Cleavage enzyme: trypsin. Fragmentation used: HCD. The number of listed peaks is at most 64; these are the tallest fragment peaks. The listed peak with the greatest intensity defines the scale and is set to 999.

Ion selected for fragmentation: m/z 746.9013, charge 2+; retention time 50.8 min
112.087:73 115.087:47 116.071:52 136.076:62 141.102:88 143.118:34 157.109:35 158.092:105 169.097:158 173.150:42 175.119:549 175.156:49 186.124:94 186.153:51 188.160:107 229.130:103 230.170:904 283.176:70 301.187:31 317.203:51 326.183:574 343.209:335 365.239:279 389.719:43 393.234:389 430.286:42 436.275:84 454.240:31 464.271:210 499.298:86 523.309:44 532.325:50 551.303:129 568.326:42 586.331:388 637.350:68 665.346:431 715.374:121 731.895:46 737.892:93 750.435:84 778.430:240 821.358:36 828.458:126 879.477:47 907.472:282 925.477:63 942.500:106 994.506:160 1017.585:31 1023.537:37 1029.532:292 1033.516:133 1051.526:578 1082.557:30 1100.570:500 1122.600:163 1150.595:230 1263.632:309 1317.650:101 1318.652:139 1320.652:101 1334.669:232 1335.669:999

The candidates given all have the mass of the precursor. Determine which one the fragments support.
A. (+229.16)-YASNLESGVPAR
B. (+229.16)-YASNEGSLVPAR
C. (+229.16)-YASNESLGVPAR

(+229.16)-YASNLESGVPAR, listed as A.

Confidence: 99%
Assigned peaks: 112.087: Imm-R-NH3; 136.076: Imm-Y; 141.102: internal PA-CO; 157.109: y1-H2O+; 158.092: y1-NH3+; 169.097: internal PA; 175.119: y1+; 229.130: y2-NH3+; 230.170: intact tag; 326.183: y3-NH3+; 343.209: y3+; 365.239: a1+; 393.234: b1+; 436.275: a2+; 464.271: b2+; 499.298: y5+; 523.309: a3+; 551.303: b3+; 568.326: y6-H2O+; 586.331: y6+; 637.350: a4+; 665.346: b4+; 715.374: y7+; 737.892: parent-H2O++; 750.435: a5+; 778.430: b5+; 828.458: y8+; 879.477: a6+; 907.472: b6+; 925.477: y9-NH3+; 942.500: y9+; 994.506: b7+; 1023.537: a8+; 1029.532: y10+; 1033.516: b8-H2O+; 1051.526: b8+; 1082.557: y11-H2O+; 1100.570: y11+; 1122.600: a9+; 1150.595: b9+